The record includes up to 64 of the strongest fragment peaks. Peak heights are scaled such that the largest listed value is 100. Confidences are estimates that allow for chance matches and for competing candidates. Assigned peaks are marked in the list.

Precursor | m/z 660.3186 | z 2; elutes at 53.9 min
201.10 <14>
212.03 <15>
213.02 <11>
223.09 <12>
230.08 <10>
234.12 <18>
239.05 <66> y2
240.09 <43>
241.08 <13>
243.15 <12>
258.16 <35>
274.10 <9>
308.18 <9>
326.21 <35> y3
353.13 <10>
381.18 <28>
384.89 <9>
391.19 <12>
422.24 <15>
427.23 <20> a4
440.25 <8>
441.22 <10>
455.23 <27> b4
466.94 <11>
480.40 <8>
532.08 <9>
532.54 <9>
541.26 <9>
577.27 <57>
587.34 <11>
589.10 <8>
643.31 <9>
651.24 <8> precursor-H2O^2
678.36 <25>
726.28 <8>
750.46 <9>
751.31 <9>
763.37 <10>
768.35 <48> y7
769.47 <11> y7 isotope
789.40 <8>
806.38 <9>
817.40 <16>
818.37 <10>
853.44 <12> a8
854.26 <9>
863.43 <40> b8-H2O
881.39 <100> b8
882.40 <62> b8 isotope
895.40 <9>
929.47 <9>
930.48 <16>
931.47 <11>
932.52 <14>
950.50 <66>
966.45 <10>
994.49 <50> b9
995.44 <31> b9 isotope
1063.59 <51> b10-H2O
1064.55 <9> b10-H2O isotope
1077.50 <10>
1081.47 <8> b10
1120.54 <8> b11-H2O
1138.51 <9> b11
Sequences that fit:
#1 M(ox)GLHPSEIISGY: 0.98
Molecular formula: C58H90N14O19S | Monoisotopic mass: 1318.6227 Da | Precursor error: -0.1 ppm | Backbone bonds with an ion: 6 of 11 | Source protein: T-complex protein 1 subunit theta (CCT8, Q94K05) | Position in protein: 121-132 | Specificity: one end was not made by the enzyme | Order not shown by the fragments: M1-H4, S6-I8

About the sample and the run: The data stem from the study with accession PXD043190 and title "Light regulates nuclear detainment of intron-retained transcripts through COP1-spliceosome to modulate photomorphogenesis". The sample analysed here came from Arabidopsis thaliana. Proteolytic enzyme: trypsin. Spectra were acquired by HCD fragmentation; the instrument was Orbitrap Fusion. Fragment tolerance: 0.5 m/z.